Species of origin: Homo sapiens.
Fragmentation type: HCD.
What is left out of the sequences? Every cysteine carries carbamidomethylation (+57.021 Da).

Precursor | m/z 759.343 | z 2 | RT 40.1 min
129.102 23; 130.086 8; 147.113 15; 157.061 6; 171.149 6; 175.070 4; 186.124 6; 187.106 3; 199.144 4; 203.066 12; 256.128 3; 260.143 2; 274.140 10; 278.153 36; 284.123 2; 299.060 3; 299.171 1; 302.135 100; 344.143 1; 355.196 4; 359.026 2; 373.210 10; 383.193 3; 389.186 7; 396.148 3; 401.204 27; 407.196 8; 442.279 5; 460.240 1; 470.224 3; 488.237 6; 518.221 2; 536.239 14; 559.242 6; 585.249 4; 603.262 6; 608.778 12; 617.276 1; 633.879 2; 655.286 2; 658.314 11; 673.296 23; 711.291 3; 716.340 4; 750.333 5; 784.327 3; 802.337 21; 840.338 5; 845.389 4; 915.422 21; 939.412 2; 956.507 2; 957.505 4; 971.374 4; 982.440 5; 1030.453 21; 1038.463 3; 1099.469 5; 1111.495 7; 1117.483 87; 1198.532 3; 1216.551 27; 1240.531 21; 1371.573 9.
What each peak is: y1 at 147.113, y2 at 278.153, y3 at 407.196, y4 at 536.239, y5 at 673.296, y6 at 802.337, y7 at 915.422, y8 at 1030.453, y9 at 1117.483, y9 2+ at 559.242, y10 at 1216.551, y10 2+ at 608.778, y11 2+ at 658.314, b2 at 203.066, b3 at 302.135, b4 at 401.204, b5 at 488.237, b6 at 603.262, b7 at 716.340, b8 at 845.389, b9 at 982.440, b10 at 1111.495, b11 at 1240.531, b12 at 1371.573, y1-H2O at 129.102, y1-NH3 at 130.086, y2-H2O at 260.143, y3-H2O at 389.186, y5-H2O at 655.286, y6-H2O at 784.327, y9-H2O at 1099.469, y10-H2O at 1198.532, b3-H2O at 284.123, b4-H2O at 383.193, b5-H2O at 470.224, b6-H2O at 585.249, a2 at 175.070, a3 at 274.140, a4 at 373.210, a5 at 460.240, parent-H2O 2+ at 750.333, int(VV-CO) at 171.149, int(VS) at 187.106, int(VV) at 199.144
Leading candidate: SDVVSDLEHEEMK
Certainty: 99%
Modified residues: none
Chemical formula: C62H100N16O26S
Theoretical neutral mass: 1516.6715 Da
Bonds covered: 11 of 12
Species: Homo sapiens
Measured neutral mass: 1516.671 Da
Order taken from the database: S1-D2